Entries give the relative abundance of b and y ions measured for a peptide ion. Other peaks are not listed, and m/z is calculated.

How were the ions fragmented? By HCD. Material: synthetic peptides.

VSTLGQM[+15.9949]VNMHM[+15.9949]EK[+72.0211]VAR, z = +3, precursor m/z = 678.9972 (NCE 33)
peak 175.119 238 y1
peak 187.108 163 b2
peak 246.156 154 y2
peak 288.155 145 b3
peak 345.224 92 y3
peak 401.239 24 b4
peak 458.261 41 b5
peak 479.742 90 y7++
peak 545.263 77 y8++
peak 545.341 121 y4
peak 602.284 133 y9++
peak 651.818 141 y10++
peak 674.383 135 y5
peak 725.336 258 y11++
peak 789.365 60 y12++
peak 817.876 1000 y13++
peak 821.419 203 y6
peak 874.418 214 y14++
peak 924.942 105 y15++
peak 958.477 228 y7
peak 968.458 102 y16++
peak 1089.518 118 y8
peak 1203.561 226 y9
peak 1302.629 105 y10
peak 1449.665 28 y11

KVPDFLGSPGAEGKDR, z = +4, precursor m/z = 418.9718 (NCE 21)
peak 175.119 30 y1
peak 228.171 20 b2
peak 238.135 20 y4++
peak 277.144 120 y8+++
peak 306.154 20 y9+++
peak 350.705 50 b6++
peak 362.856 30 y11+++
peak 366.685 30 y7++
peak 379.216 10 b7++
peak 415.212 940 y8++
peak 418.241 20 y3
peak 422.732 10 b8++
peak 440.250 110 b4
peak 458.728 140 y9++
peak 475.262 30 y4
peak 482.572 20 y14+++
peak 487.239 1000 y10++
peak 543.781 90 y11++
peak 587.319 510 b5
peak 604.305 30 y5
peak 675.342 10 y6
peak 700.403 20 b6
peak 732.363 50 y7
peak 757.424 40 b7
peak 829.416 30 y8

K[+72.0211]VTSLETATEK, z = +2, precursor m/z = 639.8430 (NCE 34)
peak 147.113 32 y1
peak 276.155 12 y2
peak 300.192 59 b2
peak 377.203 26 y3
peak 401.239 89 b3
peak 448.240 20 y4
peak 549.288 22 y5
peak 678.330 24 y6
peak 791.415 20 y7
peak 878.447 54 y8
peak 979.494 181 y9
peak 1003.531 103 b9
peak 1078.563 1000 y10

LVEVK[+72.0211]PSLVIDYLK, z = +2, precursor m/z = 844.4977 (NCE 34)
peak 147.113 249 y1
peak 213.160 813 b2
peak 260.197 103 y2
peak 342.202 779 b3
peak 423.260 143 y3
peak 441.271 188 b4
peak 538.287 173 y4
peak 651.371 231 y5
peak 750.440 87 y6
peak 863.524 73 y7
peak 1047.609 1000 y9
peak 1247.725 148 y10

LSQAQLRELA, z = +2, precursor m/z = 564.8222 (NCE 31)
peak 201.123 290 b2
peak 203.139 120 y2
peak 329.182 150 b3
peak 332.182 20 y3
peak 399.235 80 b7++
peak 400.219 140 b4
peak 400.735 10 y7++
peak 463.756 280 b8++
peak 464.764 110 y8++
peak 488.283 390 y4
peak 508.280 70 y9++
peak 520.298 40 b9++
peak 528.278 60 b5
peak 601.367 450 y5
peak 641.362 30 b6
peak 729.425 600 y6
peak 797.463 90 b7
peak 800.462 1000 y7
peak 926.505 380 b8
peak 928.521 360 y8
peak 1015.553 400 y9

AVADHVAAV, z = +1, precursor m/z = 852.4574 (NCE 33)
peak 171.113 50 b2
peak 189.123 20 y2
peak 242.150 20 b3
peak 357.177 30 b4
peak 494.236 1000 b5
peak 496.288 60 y5
peak 593.304 540 b6
peak 611.315 10 y6
peak 664.341 310 b7
peak 682.352 20 y7
peak 735.378 150 b8

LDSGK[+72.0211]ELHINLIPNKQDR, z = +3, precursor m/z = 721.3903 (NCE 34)
peak 175.119 327 y1
peak 229.118 213 b2
peak 316.150 44 b3
peak 379.201 115 y6++
peak 533.282 41 b9++
peak 549.307 32 y9++
peak 590.304 49 b10++
peak 646.846 38 b11++
peak 660.342 55 y5
peak 674.378 79 y11++
peak 702.330 42 b6
peak 730.920 38 y12++
peak 757.395 1000 y6
peak 795.442 46 y13++
peak 870.479 79 y7
peak 924.010 35 y15++
peak 952.473 86 b8
peak 967.526 214 y16++
peak 983.563 66 y8
peak 1025.040 158 y17++
peak 1065.557 44 b9
peak 1097.606 166 y9
peak 1179.600 86 b10
peak 1210.690 85 y10
peak 1292.684 88 b11
peak 1347.749 59 y11

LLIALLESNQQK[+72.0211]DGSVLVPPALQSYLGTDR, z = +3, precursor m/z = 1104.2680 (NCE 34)
peak 175.119 91 y1
peak 227.175 131 b2
peak 340.259 81 b3
peak 411.297 205 b4
peak 448.215 16 y4
peak 524.381 164 b5
peak 561.299 25 y5
peak 610.817 59 y11++
peak 637.465 77 b6
peak 659.344 391 y12++
peak 712.411 25 b12++
peak 724.362 19 y6
peak 766.507 49 b7
peak 811.394 59 y7
peak 939.453 56 y8
peak 1052.537 69 y9
peak 1123.574 26 y10
peak 1220.627 76 y11
peak 1223.699 50 b11
peak 1317.680 1000 y12
peak 1416.748 74 y13
peak 1529.832 57 y14

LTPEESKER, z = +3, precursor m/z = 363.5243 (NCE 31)
peak 175.119 240 y1
peak 215.139 200 b2
peak 260.148 70 y4++
peak 304.162 110 y2
peak 324.669 10 y5++
peak 389.190 100 y6++
peak 432.257 80 y3
peak 437.717 1000 y7++
peak 488.241 80 y8++
peak 519.289 300 y4
peak 648.331 620 y5
peak 777.374 630 y6
peak 874.427 20 y7

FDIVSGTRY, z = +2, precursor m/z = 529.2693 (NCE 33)
peak 182.081 10 y1
peak 263.103 420 b2
peak 376.187 180 b3
peak 439.230 20 y3
peak 475.255 10 b4
peak 496.251 190 y4
peak 583.283 1000 y5
peak 682.352 750 y6
peak 795.436 280 y7
peak 910.463 150 y8

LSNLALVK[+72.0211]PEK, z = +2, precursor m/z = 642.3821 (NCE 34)
peak 147.113 117 y1
peak 201.123 103 b2
peak 276.155 53 y2
peak 315.166 350 b3
peak 373.208 1000 y3
peak 393.242 6 y6++
peak 428.250 62 b4
peak 499.287 86 b5
peak 573.324 408 y4
peak 612.372 21 b6
peak 672.393 217 y5
peak 711.440 12 b7
peak 785.477 350 y6
peak 856.514 574 y7
peak 969.598 103 y8
peak 1083.641 84 y9
peak 1170.673 78 y10

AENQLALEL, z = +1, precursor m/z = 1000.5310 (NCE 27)
peak 201.087 100 b2
peak 261.145 30 y2
peak 315.130 170 b3
peak 443.188 640 b4
peak 556.273 960 b5
peak 558.350 70 y5
peak 627.310 1000 b6
peak 686.408 40 y6
peak 740.394 550 b7
peak 869.436 430 b8

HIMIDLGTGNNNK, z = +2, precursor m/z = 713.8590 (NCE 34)
peak 147.113 1000 y1
peak 251.150 908 b2
peak 382.191 209 b3
peak 546.263 194 y5
peak 647.311 321 y6
peak 704.332 316 y7
peak 780.407 163 b7
peak 881.455 218 b8
peak 932.443 477 y9
peak 1045.527 245 y10
peak 1176.568 747 y11

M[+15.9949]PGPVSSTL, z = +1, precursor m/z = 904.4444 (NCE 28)
peak 233.150 110 y2
peak 245.095 290 b2
peak 302.117 160 b3
peak 399.170 70 b4
peak 407.214 160 y4
peak 498.238 830 b5
peak 585.270 220 b6
peak 603.335 790 y6
peak 660.356 1000 y7
peak 672.302 190 b7
peak 757.409 610 y8
peak 773.350 220 b8